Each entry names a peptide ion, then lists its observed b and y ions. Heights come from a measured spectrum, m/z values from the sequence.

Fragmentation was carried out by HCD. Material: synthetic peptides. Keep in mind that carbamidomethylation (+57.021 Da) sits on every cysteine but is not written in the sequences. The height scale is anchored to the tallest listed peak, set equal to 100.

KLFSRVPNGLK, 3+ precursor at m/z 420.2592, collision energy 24
147.11 9 y1
242.19 2 b2
435.76 5 y8(2+)
500.29 7 b9(2+)
509.30 72 y9(2+)
528.31 4 y5
556.83 14 b10(2+)
565.84 100 y10(2+)

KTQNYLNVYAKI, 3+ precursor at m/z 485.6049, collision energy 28
132.10 30 y1
247.65 8 y4(2+)
260.20 40 y2
318.16 11 b5(2+)
331.23 35 y3
358.21 4 b3
472.25 51 b4
481.26 5 b8(2+)
494.30 75 y4
593.37 23 y5
635.31 100 b5
707.41 53 y6
748.40 24 b6
820.49 9 y7
862.44 38 b7
961.51 5 b8

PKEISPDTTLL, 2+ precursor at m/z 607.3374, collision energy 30
132.10 20 y1
226.15 14 b2
245.19 50 y2
355.20 9 b3
384.20 5 b7(2+)
434.72 10 b8(2+)
468.28 25 b4
485.25 49 b9(2+)
541.79 23 b10(2+)
555.31 32 b5
659.36 19 y6
746.39 11 y7
767.39 11 b7
868.44 18 b8
969.49 100 b9
1082.57 25 b10

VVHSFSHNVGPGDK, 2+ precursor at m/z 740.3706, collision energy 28
147.11 5 y1
199.14 3 b2
336.20 31 b3
416.21 15 y4
423.24 9 b4
473.24 30 y5
572.30 6 y6
572.77 5 y11(2+)
641.30 100 y12(2+)
657.34 4 b6
667.32 14 b13(2+)
686.35 7 y7
690.84 15 y13(2+)
823.41 9 y8
908.44 6 b8
910.44 14 y9
1007.51 11 b9
1057.51 22 y10
1064.53 10 b10
1144.54 35 y11
1281.60 6 y12

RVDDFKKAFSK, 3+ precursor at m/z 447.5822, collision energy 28
147.11 15 y1
234.14 9 y2
256.18 1 b2
290.68 5 y5(2+)
354.72 8 y6(2+)
371.20 15 b3
381.21 7 y3
428.26 75 y7(2+)
445.25 7 b7(2+)
452.25 21 y4
480.77 8 b8(2+)
485.77 8 y8(2+)
486.23 100 b4
554.30 8 b9(2+)
580.35 27 y5
597.82 12 b10(2+)
633.30 14 b5
708.44 4 y6
761.39 9 b6

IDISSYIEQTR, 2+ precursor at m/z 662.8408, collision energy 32
175.12 23 y1
229.12 36 b2
276.17 5 y2
342.20 7 b3
404.23 7 y3
429.23 5 b4
516.27 2 b5
533.27 24 y4
646.35 35 y5
809.42 30 y6
896.45 55 y7
983.48 100 y8
1096.56 26 y9
1211.59 25 y10